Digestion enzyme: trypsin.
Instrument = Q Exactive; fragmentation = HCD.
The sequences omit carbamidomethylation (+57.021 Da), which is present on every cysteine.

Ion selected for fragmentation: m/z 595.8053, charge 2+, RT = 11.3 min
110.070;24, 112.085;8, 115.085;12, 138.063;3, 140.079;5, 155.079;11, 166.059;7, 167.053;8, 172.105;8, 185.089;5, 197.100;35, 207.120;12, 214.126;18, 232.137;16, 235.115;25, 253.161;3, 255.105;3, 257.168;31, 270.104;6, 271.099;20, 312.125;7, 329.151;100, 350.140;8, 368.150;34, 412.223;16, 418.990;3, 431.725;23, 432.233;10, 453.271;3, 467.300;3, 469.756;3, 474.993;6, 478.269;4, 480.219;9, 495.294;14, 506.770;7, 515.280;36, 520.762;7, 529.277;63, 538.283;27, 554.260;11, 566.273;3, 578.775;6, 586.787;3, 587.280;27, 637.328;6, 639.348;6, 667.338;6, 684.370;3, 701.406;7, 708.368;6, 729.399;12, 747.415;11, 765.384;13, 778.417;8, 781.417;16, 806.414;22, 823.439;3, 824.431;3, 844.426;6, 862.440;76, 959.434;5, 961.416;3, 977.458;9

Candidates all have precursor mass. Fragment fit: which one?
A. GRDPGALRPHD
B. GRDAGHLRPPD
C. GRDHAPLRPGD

Answer: A

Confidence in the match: high, 99%
Assignments: 271.099 y2 +HD, 368.150 y3 +P, 637.328 y5 +LR, 708.368 y6 +A, 765.384 y7 +G, 862.440 y8 +P, 431.725 y8^2, 977.458 y9 +D, 214.126 b2 +GR, 329.151 b3 +D, 554.260 b6 +PGA, 667.338 b7 +L, 823.439 b8 +R, 412.223 b8^2, 529.277 b10^2 +PH, 350.140 y3-H2O, 844.426 y8-H2O, 197.100 b2-NH3, 312.125 b3-NH3, 806.414 b8-NH3, 520.762 b10-NH3^2, 639.348 a7, 586.787 parent-H2O^2, 587.280 parent-NH3^2, 155.079 internal-PG, 207.120 internal-PH-CO, 235.115 internal-PH, 270.104 internal-DPG, 495.294 internal-PGALR, 110.070 imm(H), 112.085 imm(R-NH3)